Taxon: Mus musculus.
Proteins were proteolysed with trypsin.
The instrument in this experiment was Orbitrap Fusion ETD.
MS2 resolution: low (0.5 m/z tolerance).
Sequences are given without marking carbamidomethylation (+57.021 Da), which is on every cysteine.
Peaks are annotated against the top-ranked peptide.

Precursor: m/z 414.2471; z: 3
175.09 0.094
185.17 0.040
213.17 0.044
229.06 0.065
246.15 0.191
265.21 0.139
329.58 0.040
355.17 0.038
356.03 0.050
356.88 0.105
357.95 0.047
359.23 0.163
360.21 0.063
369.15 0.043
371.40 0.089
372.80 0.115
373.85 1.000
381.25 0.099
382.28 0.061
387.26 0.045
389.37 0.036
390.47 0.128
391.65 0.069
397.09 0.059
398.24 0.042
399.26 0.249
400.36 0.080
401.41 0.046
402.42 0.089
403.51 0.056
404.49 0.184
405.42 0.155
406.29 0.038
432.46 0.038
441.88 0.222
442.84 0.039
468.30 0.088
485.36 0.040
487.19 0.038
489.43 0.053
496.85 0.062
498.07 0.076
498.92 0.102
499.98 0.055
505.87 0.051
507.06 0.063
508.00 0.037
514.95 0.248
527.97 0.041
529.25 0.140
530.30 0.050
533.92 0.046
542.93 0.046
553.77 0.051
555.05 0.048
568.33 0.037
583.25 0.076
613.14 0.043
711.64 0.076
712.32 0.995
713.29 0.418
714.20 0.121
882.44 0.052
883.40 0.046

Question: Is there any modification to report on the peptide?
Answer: No, none to report.

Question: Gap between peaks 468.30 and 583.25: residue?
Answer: The separation is 114.95, consistent with aspartate (D) at residue mass 115.03.

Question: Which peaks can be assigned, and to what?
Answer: y1 at 175.09, y2 at 246.15, y3 at 359.23, y5 at 529.25, y5++ at 265.21, y7++ at 387.26, y10++ at 514.95, b2 at 213.17, b4 at 355.17, b5 at 468.30, b6 at 583.25, b7 at 712.32, b7++ at 356.88, b9 at 882.44, b9++ at 441.88, y2-NH3 at 229.06, y4-NH3 at 399.26, b8-H2O++ at 404.49, a2 at 185.17, y4-NH3 iso1 at 400.36, y5 iso1 at 530.30, b7 iso1 at 713.29

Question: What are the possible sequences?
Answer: VLAALDELGLAR (99%)

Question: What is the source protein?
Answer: Steryl-sulfatase (Sts, P50427), residues 330 to 341.